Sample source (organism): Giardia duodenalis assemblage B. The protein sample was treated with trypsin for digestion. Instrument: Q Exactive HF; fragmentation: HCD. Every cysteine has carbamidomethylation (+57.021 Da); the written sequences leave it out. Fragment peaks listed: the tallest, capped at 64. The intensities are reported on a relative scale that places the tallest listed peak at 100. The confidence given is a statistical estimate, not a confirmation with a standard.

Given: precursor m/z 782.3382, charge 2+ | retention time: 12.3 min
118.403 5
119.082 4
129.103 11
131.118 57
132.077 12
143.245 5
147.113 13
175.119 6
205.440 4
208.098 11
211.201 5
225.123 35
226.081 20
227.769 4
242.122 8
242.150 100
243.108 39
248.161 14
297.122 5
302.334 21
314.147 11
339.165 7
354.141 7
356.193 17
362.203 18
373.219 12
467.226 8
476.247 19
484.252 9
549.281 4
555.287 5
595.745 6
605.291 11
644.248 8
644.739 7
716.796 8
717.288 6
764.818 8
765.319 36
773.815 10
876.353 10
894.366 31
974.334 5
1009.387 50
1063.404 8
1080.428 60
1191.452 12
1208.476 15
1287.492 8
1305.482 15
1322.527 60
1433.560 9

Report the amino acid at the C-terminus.
Lysine, K.

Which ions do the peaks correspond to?
147.113 = y(1) | 248.161 = y(2) | 362.203 = y(3) | 476.247 = y(4) | 605.291 = y(5) | 765.319 = y(6) | 894.366 = y(7) | 1009.387 = y(8) | 1080.428 = y(9) | 1208.476 = y(10) | 1322.527 = y(11) | 242.150 = b(2) | 356.193 = b(3) | 484.252 = b(4) | 555.287 = b(5) | 129.103 = y(1)-18 | 876.353 = y(7)-18 | 1063.404 = y(9)-17 | 1191.452 = y(10)-17 | 595.745 = y(10)-18(2+) | 1433.560 = y(12)-17 | 716.796 = y(12)-18(2+) | 717.288 = y(12)-17(2+) | 225.123 = b(2)-17 | 339.165 = b(3)-17 | 467.226 = b(4)-17 | 243.108 = int. QN | 314.147 = int. NQA

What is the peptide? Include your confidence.
LQNQADECENNTK, 99%

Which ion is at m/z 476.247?
m/z 476.247 is assigned as y(4), that is, the last 4 residues (NNTK), charge 1+.

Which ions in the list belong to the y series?
y1, y2, y3, y4, y5, y6, y7, y8, y9, y10 and y11.

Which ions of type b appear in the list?
b2, b3, b4 and b5.